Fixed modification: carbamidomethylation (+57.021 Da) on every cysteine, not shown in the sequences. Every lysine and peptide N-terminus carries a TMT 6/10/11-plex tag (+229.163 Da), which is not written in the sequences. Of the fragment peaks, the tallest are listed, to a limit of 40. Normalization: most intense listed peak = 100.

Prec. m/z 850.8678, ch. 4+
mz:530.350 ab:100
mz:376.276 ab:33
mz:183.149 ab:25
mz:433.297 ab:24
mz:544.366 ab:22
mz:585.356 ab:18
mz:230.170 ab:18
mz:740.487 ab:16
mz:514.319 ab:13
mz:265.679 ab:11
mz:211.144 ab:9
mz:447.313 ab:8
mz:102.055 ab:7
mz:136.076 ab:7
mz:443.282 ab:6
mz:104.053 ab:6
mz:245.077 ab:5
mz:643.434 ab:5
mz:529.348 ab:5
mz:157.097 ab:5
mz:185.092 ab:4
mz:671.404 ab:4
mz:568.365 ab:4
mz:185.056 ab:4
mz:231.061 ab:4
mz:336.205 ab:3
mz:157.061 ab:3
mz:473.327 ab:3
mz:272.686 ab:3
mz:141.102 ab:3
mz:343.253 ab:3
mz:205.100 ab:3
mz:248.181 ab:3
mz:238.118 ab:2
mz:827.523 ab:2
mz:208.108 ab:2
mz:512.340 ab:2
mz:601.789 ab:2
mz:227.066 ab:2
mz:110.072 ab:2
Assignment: unknown

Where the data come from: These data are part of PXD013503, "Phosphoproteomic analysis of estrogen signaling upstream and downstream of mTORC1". Sample origin: Homo sapiens. Instrument for these spectra: Q Exactive.